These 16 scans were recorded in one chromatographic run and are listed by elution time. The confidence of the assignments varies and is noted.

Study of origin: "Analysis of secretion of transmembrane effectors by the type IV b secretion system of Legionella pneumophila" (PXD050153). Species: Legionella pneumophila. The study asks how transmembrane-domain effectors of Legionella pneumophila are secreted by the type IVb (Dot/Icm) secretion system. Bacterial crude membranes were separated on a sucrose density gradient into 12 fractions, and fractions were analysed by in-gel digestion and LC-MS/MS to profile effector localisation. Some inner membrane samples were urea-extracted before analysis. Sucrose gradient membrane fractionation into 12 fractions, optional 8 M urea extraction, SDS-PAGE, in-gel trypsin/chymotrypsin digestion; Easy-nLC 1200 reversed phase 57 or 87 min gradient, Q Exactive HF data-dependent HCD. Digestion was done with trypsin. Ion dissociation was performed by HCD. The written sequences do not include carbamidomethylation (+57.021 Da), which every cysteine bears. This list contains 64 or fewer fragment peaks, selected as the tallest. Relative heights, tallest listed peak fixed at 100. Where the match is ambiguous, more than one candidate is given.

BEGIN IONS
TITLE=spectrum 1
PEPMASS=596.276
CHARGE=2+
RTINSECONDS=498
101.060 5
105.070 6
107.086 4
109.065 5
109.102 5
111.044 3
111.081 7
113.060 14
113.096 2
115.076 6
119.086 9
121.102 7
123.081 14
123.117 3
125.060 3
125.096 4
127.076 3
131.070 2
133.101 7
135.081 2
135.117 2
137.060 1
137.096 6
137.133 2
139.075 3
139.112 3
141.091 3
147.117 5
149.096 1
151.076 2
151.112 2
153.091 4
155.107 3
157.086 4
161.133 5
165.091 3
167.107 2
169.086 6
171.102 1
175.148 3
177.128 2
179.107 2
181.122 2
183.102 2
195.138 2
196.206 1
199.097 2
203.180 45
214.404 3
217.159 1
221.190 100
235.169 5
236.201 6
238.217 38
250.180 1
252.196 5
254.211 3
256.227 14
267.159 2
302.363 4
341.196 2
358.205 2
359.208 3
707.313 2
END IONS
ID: unidentified

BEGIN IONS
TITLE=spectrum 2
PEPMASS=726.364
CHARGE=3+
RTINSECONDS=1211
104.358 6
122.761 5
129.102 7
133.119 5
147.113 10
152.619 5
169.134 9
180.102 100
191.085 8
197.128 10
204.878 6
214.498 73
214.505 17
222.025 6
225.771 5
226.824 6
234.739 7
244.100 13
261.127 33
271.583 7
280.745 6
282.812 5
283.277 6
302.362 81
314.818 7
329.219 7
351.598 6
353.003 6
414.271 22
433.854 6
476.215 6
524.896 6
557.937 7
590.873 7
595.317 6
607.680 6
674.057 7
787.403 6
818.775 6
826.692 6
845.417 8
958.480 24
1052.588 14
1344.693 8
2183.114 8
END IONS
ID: IM[+15.9949]AGVDTQYEGEARPQPGIK at M+1
ID confidence: probable
Other possibilities: nothing close
Intensity explained: 22%
Order not shown by the fragments: I1-M2, A3-D6, T7-Q8, Y9-E10, G11-Q16, P17-I19
Ions assigned:
129.102: y1-H2O+
147.113: y1+
197.128: b2-CH4SO+
261.127: b2+
414.271: y4+
787.403: y14++
958.480: y18++
1052.588: y10+
1344.693: y12+

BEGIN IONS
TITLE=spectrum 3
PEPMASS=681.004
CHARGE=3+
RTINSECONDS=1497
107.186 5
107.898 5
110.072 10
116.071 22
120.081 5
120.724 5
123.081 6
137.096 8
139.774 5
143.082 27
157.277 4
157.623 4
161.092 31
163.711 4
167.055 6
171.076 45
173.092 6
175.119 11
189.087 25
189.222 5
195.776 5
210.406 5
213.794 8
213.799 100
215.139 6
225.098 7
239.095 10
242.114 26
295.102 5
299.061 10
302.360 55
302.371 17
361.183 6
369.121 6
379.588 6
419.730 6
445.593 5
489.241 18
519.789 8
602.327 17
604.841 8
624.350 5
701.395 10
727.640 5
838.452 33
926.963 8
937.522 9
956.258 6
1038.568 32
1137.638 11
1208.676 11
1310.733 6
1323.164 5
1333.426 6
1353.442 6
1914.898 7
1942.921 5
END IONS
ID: STADDNQTAVTVHVLQGER
ID confidence: secure
Other possibilities: nothing close
Intensity explained: 45%
Order not shown by the fragments: S1-T2, A3-T8, G17-E18
Ions assigned:
110.072: H immonium
161.092: a2+
171.076: b2-H2O+
173.092: internal TA
175.119: y1+
189.087: b2+
242.114: b3-H2O+
361.183: y3+
419.730: y7++
489.241: y4+
519.789: y9++
602.327: y5+
604.841: y11++
701.395: y6+
838.452: y7+
926.963: y17++
937.522: y8+
1038.568: y9+
1137.638: y10+
1208.676: y11+

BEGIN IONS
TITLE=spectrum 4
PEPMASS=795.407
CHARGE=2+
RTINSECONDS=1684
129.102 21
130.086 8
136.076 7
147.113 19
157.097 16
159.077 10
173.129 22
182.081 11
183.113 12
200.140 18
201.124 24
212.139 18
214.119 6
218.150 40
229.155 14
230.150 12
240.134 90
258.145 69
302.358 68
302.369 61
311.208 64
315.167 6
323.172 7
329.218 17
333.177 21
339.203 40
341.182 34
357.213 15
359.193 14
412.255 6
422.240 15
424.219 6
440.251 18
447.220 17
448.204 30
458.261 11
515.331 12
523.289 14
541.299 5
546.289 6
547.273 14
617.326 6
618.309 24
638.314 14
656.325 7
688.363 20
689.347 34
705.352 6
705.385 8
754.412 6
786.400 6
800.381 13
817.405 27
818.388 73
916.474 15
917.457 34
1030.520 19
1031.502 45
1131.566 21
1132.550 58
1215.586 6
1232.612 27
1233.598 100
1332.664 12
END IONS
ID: VGTVTTNVEAAVN[+0.9840]DAK
ID confidence: probable
Other possibilities: nothing close
Intensity explained: 63%
Species: Legionella pneumophila
Order not shown by the fragments: V1-G2
Ions assigned:
129.102: a2+
130.086: y1-NH3+
147.113: y1+
157.097: b2+
159.077: internal GT
200.140: y2-H2O+
201.124: y2-NH3+
214.119: internal NV
218.150: y2+
230.150: a3+
240.134: b3-H2O+
258.145: b3+
315.167: y3-H2O+
329.218: a4+
333.177: y3+
339.203: b4-H2O+
357.213: b4+
359.193: internal GTVT
440.251: b5-H2O+
448.204: y4+
458.261: b5+
541.299: b6-H2O+
547.273: y5+
618.309: y6+
656.325: b7-NH3+
689.347: y7+
754.412: b8-H2O+
786.400: precursor-H2O++
800.381: y8-H2O+
818.388: y8+
917.457: y9+
1031.502: y10+
1132.550: y11+
1215.586: y12-H2O+
1233.598: y12+
1332.664: y13+

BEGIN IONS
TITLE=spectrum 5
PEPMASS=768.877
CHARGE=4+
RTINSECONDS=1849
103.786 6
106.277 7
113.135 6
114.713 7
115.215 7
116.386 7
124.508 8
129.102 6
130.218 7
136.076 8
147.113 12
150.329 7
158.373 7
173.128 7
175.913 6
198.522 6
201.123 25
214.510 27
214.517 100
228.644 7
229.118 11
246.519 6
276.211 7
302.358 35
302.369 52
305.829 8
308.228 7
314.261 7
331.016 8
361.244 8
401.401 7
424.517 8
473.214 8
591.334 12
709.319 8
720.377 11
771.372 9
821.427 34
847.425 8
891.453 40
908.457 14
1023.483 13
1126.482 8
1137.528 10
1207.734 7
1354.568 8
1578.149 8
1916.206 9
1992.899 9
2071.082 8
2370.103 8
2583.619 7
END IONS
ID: LSINDVHYINAHGTGTQLNDSTETETIK at M+1
ID confidence: uncertain
Other possibilities: LSINDVHYINAHGTGTQ[+0.9840]LNDSTETETIK - outside chance; LSIN[+0.9840]DVHYINAHGTGTQLNDSTETETIK - outside chance; LSINDVHYIN[+0.9840]AHGTGTQLNDSTETETIK - outside chance
Ions assigned for the first candidate:
129.102: y1-H2O+
136.076: Y immonium
147.113: y1+
173.128: a2+
201.123: b2+
361.244: y3+
591.334: y5+
720.377: y6+
821.427: y7+
847.425: b16++
908.457: y8+
1023.483: y9+
1137.528: y10+

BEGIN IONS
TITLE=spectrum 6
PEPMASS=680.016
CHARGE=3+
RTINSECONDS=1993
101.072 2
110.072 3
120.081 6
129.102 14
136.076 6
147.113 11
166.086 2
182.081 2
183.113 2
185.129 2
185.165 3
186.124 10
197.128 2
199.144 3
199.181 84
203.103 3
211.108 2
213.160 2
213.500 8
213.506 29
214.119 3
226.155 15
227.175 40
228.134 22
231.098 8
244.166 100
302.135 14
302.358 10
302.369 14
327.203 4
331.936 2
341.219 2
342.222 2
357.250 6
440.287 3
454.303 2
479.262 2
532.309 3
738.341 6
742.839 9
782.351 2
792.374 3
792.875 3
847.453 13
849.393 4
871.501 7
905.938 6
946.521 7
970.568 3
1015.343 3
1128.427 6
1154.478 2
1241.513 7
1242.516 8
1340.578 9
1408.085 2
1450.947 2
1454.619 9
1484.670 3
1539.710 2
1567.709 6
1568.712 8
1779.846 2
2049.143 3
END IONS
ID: LIINVSEDQCHEELIPK at M+1
ID confidence: secure
Other possibilities: nothing close
Intensity explained: 62%
Species: Legionella pneumophila
Order not shown by the fragments: S6-E13
Ions assigned:
101.072: Q immonium
110.072: H immonium
129.102: y1-H2O+
147.113: y1+
186.124: internal NV-CO
199.181: a2+
214.119: internal NV
226.155: y2-H2O+
227.175: b2+
228.134: internal IN
244.166: y2+
327.203: internal INV
341.219: internal IIN
357.250: y3+
440.287: internal IINV
454.303: b4+
742.839: y12++
792.374: y13++
792.875: y13++ iso1
849.393: y14++
905.938: y15++
1484.670: y12+
1539.710: a13+
1567.709: b13+
1568.712: b13+ iso1

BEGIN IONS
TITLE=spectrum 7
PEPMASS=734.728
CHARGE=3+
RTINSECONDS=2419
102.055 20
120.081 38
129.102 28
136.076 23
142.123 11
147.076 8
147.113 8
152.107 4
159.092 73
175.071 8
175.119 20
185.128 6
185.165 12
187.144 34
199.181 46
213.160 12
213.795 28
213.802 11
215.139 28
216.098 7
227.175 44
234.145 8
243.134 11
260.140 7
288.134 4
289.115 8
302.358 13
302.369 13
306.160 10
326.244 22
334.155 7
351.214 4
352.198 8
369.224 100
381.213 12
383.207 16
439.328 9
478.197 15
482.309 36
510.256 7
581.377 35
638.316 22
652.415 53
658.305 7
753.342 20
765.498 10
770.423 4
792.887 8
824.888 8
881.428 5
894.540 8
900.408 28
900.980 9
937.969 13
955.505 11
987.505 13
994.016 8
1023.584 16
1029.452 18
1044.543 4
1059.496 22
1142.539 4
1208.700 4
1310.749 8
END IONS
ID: LTWFNTETGKEEIAVLPPR at M+1
ID confidence: secure
Other possibilities: nothing close
Intensity explained: 54%
Species: Legionella pneumophila
Order not shown by the fragments: F4-N5, T6-T8, G9-K10
Ions assigned:
102.055: E immonium
120.081: F immonium
159.092: W immonium
175.119: y1+
185.128: internal IA
185.165: internal VL-CO
187.144: a2+
213.160: internal VL
215.139: b2+
216.098: internal NT
243.134: internal EI
260.140: internal TW-CO
288.134: internal TW
306.160: internal WF-CO
334.155: internal WF
351.214: y3-H2O+
352.198: y3-NH3+
369.224: y3+
383.207: b3-H2O+
482.309: y4+
581.377: y5+
652.415: y6+
765.498: y7+
770.423: y14++
894.540: y8+
900.980: y16++
994.016: y17++
1023.584: y9+
1044.543: y18++
1208.700: y11+

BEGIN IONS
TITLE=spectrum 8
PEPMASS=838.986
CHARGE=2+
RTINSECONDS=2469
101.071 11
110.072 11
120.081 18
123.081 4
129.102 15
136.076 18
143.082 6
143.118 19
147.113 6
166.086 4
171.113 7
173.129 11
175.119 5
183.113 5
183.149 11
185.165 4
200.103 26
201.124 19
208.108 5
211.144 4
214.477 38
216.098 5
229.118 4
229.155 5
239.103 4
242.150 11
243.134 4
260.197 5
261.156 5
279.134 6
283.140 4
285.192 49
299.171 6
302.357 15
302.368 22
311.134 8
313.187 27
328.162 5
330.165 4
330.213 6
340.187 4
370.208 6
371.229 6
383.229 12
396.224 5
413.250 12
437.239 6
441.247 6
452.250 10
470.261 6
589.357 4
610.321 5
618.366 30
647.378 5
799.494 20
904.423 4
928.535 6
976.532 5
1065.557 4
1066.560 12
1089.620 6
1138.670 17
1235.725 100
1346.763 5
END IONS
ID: AAGIQPPIEPITVELK at M+1
ID confidence: secure
Other possibilities: nothing close
Intensity explained: 54%
Order not shown by the fragments: P7-I8, P10-I11, T12-E14
Ions assigned:
101.071: Q immonium
129.102: y1-H2O+
143.082: b2+
147.113: y1+
200.103: b3+
242.150: internal AGI
260.197: y2+
285.192: a4+
299.171: internal GIQ
313.187: b4+
330.165: internal TVE
340.187: internal PIE
370.208: internal AGIQ
371.229: y3-H2O+
396.224: internal GIQP
413.250: a5+
437.239: internal PPIE
441.247: b5+
589.357: y5+
618.366: y11++
647.378: internal PPIEPI
799.494: y7+
928.535: y8+
1138.670: y10+
1235.725: y11+
1346.763: y12-NH3+

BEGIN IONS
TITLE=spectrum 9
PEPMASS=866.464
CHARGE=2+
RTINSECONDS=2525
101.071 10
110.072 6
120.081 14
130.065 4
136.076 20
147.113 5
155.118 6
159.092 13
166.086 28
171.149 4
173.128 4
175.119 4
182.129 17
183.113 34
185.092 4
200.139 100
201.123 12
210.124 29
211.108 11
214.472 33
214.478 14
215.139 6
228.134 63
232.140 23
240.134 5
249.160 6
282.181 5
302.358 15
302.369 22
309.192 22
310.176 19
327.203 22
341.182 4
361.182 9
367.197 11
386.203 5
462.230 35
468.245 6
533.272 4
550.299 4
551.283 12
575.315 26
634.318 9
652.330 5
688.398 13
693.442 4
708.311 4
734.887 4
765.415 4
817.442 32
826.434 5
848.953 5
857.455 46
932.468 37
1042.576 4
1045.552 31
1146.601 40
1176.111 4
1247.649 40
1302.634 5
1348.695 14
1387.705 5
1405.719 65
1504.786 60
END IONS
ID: QVVGTTTLDQ[+0.9840]IITEGR
ID confidence: secure
Other possibilities: nothing close
Intensity explained: 69%
Species: Legionella pneumophila
Order not shown by the fragments: Q1-V2
Ions assigned:
101.071: a1+
175.119: y1+
200.139: a2+
210.124: b2-H2O+
211.108: b2-NH3+
215.139: internal TL
228.134: b2+
232.140: y2+
309.192: b3-H2O+
310.176: b3-NH3+
327.203: b3+
361.182: y3+
367.197: b4-NH3+
462.230: y4+
468.245: b5-NH3+
575.315: y5+
688.398: y6+
817.442: y7+
857.455: precursor-H2O++
932.468: y8+
1045.552: y9+
1146.601: y10+
1247.649: y11+
1348.695: y12+
1387.705: y13-H2O+
1405.719: y13+
1504.786: y14+

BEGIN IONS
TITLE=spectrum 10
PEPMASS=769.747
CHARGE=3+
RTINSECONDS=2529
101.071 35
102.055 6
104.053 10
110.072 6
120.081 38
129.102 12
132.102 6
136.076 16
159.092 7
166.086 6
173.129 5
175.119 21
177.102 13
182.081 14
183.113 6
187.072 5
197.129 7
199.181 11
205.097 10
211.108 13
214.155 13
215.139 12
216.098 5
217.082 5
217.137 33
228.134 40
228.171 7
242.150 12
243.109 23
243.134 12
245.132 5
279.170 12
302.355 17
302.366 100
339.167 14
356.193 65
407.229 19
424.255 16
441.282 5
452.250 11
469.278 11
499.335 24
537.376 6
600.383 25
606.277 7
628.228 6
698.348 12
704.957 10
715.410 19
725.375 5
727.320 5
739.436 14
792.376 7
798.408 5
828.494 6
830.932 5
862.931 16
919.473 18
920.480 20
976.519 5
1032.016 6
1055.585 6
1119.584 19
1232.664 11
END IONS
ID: LNQIIEFSELGSM[+15.9949]IDTPVKR at M+1
ID confidence: probable
Other possibilities: nothing close
Intensity explained: 45%
Order not shown by the fragments: L1-N2, F7-E9, G11-M13, P17-K19
Ions assigned:
101.071: Q immonium
102.055: E immonium
104.053: M immonium
120.081: F immonium
175.119: y1+
211.108: b2-NH3+
228.134: b2+
339.167: b3-NH3+
356.193: b3+
441.282: a4+
452.250: b4-NH3+
469.278: b4+
499.335: y4+
600.383: y5+
715.410: y6+
798.408: y14++
828.494: y7+
830.932: y15-CH4SO++
862.931: y15++
919.473: y16++
1055.585: y10-CH4SO+
1119.584: y10+
1232.664: y11+

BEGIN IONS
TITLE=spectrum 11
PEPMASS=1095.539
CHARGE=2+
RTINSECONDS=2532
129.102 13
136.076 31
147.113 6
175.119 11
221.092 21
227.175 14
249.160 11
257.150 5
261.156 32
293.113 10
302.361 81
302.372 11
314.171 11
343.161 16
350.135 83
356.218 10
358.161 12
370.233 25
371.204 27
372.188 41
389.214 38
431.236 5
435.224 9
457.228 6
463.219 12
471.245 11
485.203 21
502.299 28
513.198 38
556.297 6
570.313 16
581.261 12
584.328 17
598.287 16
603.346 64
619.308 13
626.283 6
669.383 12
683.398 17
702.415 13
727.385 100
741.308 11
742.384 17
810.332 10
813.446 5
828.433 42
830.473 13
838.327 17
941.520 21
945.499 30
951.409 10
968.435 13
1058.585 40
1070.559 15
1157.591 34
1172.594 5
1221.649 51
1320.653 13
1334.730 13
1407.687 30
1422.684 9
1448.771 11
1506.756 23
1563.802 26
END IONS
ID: YGEYIDNLYLDQVTIQNK at M+1
ID confidence: probable
Other possibilities: nothing close
Intensity explained: 54%
Species: Legionella pneumophila
Order not shown by the fragments: Y1-G2
Ions assigned:
129.102: y1-H2O+
136.076: Y immonium
147.113: y1+
221.092: b2+
261.156: y2+
293.113: internal EY
343.161: internal IDN
350.135: b3+
371.204: y3-H2O+
372.188: y3-NH3+
389.214: y3+
463.219: internal GEYI
485.203: a4+
502.299: y4+
513.198: b4+
598.287: a5+
603.346: y5+
626.283: b5+
702.415: y6+
741.308: b6+
813.446: y7-NH3+
830.473: y7+
838.327: b7-NH3+
945.499: y8+
951.409: b8-NH3+
968.435: b8+
1058.585: y9+
1221.649: y10+
1334.730: y11+
1448.771: y12+
1563.802: y13+

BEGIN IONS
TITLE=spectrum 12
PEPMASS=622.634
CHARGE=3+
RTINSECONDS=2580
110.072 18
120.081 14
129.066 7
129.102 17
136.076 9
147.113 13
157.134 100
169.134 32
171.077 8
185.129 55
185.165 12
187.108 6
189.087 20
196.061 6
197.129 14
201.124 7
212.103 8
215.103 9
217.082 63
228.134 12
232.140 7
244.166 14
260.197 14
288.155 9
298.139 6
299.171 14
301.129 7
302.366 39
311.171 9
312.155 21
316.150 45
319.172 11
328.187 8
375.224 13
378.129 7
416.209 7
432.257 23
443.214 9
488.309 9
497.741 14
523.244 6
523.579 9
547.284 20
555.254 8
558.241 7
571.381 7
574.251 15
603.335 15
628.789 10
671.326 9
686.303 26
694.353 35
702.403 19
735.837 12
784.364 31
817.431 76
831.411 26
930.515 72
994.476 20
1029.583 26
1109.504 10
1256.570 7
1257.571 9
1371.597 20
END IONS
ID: ALNPVDFDYHFDLSGR
ID confidence: secure
Other possibilities: nothing close
Intensity explained: 59%
Order not shown by the fragments: A1-L2, G15-R16
Ions assigned:
110.072: H immonium
120.081: F immonium
136.076: Y immonium
157.134: a2+
169.134: internal PV-CO
185.129: b2+
187.108: internal VD-CO
197.129: internal PV
201.124: internal LS
212.103: internal NP
215.103: internal VD
228.134: internal LN
232.140: y2+
298.139: internal DLS-H2O
299.171: b3+
301.129: internal YH
311.171: internal NPV
312.155: internal PVD
316.150: internal DLS
319.172: y3+
378.129: internal DFD
416.209: y7++
432.257: y4+
497.741: y8++
523.244: y13+++
523.579: y13+++ iso1
547.284: y5+
555.254: y9++
574.251: internal PVDFD
628.789: y10++
686.303: y11++
694.353: y6+
735.837: y12++
784.364: y13++
831.411: y7+
994.476: y8+
1109.504: y9+
1256.570: y10+
1257.571: y10+ iso1
1371.597: y11+

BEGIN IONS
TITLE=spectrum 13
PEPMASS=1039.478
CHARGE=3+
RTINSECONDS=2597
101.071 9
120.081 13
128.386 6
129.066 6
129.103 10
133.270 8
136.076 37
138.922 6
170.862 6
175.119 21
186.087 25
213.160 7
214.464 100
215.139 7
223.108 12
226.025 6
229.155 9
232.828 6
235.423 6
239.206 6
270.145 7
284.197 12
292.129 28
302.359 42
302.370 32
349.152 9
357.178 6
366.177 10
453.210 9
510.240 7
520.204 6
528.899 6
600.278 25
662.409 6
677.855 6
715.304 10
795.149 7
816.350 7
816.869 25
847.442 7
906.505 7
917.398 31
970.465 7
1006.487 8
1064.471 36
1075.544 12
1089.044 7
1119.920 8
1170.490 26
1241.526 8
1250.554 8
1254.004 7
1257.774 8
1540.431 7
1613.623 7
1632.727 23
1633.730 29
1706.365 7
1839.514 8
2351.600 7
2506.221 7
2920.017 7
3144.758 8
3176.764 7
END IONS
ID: SYSEANQLIGQYQPATNNAFTTDFYDR at M+2
ID confidence: probable
Other possibilities: nothing close
Intensity explained: 41%
Order not shown by the fragments: S1-I9, G10-Q13, P14-A19, Y25-D26
Ions assigned:
101.071: Q immonium
120.081: F immonium
136.076: Y immonium
175.119: y1+
223.108: a2+
270.145: internal PAT
284.197: internal LIG
292.129: y4-NH3++
349.152: y5-H2O++
453.210: y3+
520.204: b5-H2O+
600.278: y4+
715.304: y5+
816.350: y6+
816.869: y14++
917.398: y7+
1006.487: b9+
1064.471: y8+
1632.727: y14+
1633.730: y14+ iso1

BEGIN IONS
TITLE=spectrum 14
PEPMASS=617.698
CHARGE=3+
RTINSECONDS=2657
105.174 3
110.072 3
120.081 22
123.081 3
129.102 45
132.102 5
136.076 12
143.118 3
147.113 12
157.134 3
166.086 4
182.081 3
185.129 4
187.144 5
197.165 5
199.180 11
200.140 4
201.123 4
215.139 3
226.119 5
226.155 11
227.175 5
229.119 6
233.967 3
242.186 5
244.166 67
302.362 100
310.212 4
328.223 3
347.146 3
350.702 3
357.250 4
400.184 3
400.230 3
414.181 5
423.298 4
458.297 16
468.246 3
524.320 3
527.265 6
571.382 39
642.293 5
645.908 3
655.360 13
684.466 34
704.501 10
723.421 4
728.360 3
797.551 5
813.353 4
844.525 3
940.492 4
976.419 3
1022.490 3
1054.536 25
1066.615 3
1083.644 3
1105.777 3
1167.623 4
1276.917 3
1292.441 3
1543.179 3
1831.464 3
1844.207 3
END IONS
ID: KLPQGMIDGNLLITLPK
ID confidence: secure
Other possibilities: nothing close
Intensity explained: 53%
Order not shown by the fragments: K1-L2, P3-G5, D8-G9
Ions assigned:
129.102: y1-H2O+
147.113: y1+
226.155: y2-H2O+
242.186: b2+
244.166: y2+
310.212: internal LIT-H2O
328.223: internal LIT
357.250: y3+
400.184: internal IDGN
414.181: internal PQGM
458.297: y4+
524.320: b5+
527.265: internal PQGMI
571.382: y5+
642.293: internal PQGMID
655.360: b6+
684.466: y6+
797.551: y7+
940.492: b9+
1054.536: b10+
1066.615: y10-NH3+
1083.644: y10+
1167.623: b11+

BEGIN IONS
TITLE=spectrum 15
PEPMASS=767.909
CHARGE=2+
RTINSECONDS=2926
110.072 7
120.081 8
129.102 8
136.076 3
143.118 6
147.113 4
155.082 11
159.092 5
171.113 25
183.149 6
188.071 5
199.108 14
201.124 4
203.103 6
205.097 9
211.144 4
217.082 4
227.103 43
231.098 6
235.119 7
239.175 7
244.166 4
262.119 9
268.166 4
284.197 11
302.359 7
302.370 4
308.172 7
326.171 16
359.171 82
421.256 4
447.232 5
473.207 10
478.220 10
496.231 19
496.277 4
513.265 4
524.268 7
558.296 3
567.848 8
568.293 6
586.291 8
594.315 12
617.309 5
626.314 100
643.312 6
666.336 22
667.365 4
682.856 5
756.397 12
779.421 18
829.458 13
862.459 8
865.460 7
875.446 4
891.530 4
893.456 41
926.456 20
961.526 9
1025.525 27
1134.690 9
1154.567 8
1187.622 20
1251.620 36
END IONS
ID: IGLPEVM[+15.9949]LGIHPGW
ID confidence: secure
Other possibilities: nothing close
Intensity explained: 77%
Order not shown by the fragments: I1-G2, G9-I10
Ions assigned:
110.072: H immonium
143.118: a2+
155.082: internal PG
159.092: W immonium
171.113: b2+
183.149: internal LP-CO
199.108: internal PE-CO
205.097: y1+
211.144: internal LP
227.103: internal PE
235.119: internal HP
262.119: y2+
268.166: internal GLP
284.197: b3+
308.172: internal GIH
326.171: internal PEV
359.171: y3+
421.256: internal LGIH
473.207: internal PEVM[+15.9949]
478.220: y4-H2O+
496.231: y4+
513.265: y9++
586.291: internal PEVM[+15.9949]L
594.315: y11-CH4SO++
617.309: y11-H2O++
626.314: y11++
643.312: internal PEVM[+15.9949]LG
666.336: y6+
682.856: y12++
756.397: b7+
779.421: y7+
862.459: y8-CH4SO+
926.456: y8+
961.526: y9-CH4SO+
1025.525: y9+
1154.567: y10+
1187.622: y11-CH4SO+
1251.620: y11+

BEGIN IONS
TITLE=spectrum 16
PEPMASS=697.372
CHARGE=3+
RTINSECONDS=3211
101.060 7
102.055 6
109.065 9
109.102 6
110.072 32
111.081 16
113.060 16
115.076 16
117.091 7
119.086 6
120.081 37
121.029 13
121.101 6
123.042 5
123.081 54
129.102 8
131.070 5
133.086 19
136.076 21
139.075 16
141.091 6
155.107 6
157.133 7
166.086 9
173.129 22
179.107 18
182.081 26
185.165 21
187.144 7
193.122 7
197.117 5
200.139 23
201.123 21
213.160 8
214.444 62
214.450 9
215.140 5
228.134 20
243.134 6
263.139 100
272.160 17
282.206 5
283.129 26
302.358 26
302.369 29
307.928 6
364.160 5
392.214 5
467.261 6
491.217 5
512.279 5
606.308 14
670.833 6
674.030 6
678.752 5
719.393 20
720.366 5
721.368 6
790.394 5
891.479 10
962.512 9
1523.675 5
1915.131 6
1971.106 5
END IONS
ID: NIEEGGSLTIIATALVDTGSK at M+1
ID confidence: probable
Other possibilities: nothing close
Intensity explained: 12%
Species: Legionella pneumophila
Order not shown by the fragments: N1-I2, E3-I11, T13-A14, V16-D17, T18-K21
Ions assigned:
102.055: E immonium
129.102: y1-H2O+
200.139: a2+
228.134: b2+
392.214: y4+
606.308: y6+
719.393: y7+
891.479: y9+
962.512: y10+